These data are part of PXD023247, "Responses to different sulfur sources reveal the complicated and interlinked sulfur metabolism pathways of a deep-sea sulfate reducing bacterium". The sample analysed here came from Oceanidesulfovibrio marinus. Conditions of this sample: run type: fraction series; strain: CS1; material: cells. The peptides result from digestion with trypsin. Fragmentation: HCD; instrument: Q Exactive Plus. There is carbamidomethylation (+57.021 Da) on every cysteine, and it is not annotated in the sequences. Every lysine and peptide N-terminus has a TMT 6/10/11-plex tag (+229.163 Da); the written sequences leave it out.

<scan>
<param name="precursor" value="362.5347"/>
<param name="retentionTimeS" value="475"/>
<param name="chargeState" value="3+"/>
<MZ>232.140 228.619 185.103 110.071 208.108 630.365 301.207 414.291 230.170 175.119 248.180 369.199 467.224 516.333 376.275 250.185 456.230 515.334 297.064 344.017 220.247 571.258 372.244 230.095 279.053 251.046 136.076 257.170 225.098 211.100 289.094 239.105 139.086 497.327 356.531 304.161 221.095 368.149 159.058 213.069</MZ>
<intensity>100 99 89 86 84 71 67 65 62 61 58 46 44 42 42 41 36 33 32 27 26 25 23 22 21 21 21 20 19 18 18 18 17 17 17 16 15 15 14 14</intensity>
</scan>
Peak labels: 110.071 -> H immonium | 175.119 -> y1 | 185.103 -> y3²⁺ | 225.098 -> internal SH | 228.619 -> y4²⁺ | 230.170 -> intact tag | 232.140 -> y2 | 301.207 -> b1 | 356.531 -> parent-H2O³⁺ | 369.199 -> y3 | 414.291 -> b2 | 456.230 -> y4 | 497.327 -> b3-H2O | 515.334 -> b3 | 571.258 -> y5 | 630.365 -> b4
Proposed sequence: ALTDSHGR
Confidence: confident
Mass error: -0.5 ppm
Explained intensity: 57%
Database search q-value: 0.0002
Protein: GTP 3',8-cyclase (moaA, A0A6P1ZJE9)
Protein positions: 9-16
Protein's organism: Oceanidesulfovibrio marinus
Neutral mass: 1084.582 Da
Order not fixed by the main ion series: none